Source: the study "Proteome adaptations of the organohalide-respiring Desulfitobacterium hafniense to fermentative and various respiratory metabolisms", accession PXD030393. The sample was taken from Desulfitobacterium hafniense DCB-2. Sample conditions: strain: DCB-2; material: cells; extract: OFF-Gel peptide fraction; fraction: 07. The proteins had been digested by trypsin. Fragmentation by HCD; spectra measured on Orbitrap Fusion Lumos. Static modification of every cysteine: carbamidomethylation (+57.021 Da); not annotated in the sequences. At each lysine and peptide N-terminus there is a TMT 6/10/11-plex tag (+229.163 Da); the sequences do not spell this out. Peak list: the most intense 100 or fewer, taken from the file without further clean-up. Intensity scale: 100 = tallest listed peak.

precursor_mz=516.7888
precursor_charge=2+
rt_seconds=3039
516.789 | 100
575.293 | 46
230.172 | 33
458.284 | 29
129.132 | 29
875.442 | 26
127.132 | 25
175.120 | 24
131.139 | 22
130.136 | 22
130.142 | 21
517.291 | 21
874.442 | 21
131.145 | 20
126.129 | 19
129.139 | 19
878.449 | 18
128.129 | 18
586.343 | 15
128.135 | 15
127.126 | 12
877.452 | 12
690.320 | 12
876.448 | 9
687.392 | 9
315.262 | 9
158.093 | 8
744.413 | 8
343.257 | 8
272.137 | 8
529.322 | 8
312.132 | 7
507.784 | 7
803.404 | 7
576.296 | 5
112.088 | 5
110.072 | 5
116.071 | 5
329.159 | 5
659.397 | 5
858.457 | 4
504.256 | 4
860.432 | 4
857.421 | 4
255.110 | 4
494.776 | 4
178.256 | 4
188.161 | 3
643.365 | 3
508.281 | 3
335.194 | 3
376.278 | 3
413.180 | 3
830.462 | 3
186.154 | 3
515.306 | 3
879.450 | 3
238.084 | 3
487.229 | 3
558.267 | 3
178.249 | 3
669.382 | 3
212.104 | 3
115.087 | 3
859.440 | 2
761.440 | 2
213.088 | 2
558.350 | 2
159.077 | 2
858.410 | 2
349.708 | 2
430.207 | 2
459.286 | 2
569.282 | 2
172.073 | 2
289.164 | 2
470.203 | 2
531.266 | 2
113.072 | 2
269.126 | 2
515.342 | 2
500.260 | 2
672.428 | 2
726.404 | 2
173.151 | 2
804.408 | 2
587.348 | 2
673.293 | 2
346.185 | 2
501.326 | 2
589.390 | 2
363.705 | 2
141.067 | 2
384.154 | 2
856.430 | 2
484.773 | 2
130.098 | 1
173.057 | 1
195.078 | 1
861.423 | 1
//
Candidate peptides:
* LDAGTGNR (0.99)
Formula: C39[13C]4H74N13[15N]O15; Calculated mass: 1031.5563 Da; Mass error: +6.6 ppm; Matched intensity: 75%; Bond coverage: 7 of 7; Precursor neutral mass: 1031.563 Da; Cleavage: one end was not made by the enzyme; Order not fixed by the main ion series: none
Assigned peaks: 112.09 = imm(R-NH3) | 126.13 = tag reporter | 127.13 = tag reporter | 127.13 = tag reporter | 128.13 = tag reporter | 128.14 = tag reporter | 129.13 = tag reporter | 129.14 = tag reporter | 130.14 = tag reporter | 130.14 = tag reporter | 131.14 = tag reporter | 131.15 = tag reporter | 141.07 = GT-H2O internal | 158.09 = y1-NH3 | 159.08 = GT internal | 172.07 = GN internal | 175.12 = y1 | 230.17 = intact tag | 272.14 = y2-NH3 | 289.16 = y2 | 315.26 = a1 | 329.16 = y3-NH3 | 343.26 = b1 | 346.19 = y3 | 430.21 = y4-NH3 | 458.28 = b2 | 459.29 = b2 isotope | 487.23 = y5-NH3 | 501.33 = a3 | 504.26 = y5 | 507.78 = precursor-H2O++ | 516.79 = precursor++ | 517.29 = precursor++ isotope | 529.32 = b3 | 558.27 = y6-NH3 | 558.35 = a4 | 575.29 = y6 | 576.30 = y6 isotope | 586.34 = b4 | 587.35 = b4 isotope | 659.40 = a5 | 669.38 = b5-H2O | 673.29 = y7-NH3 | 687.39 = b5 | 690.32 = y7 | 726.40 = b6-H2O | 744.41 = b6 | 830.46 = a7 | 858.46 = b7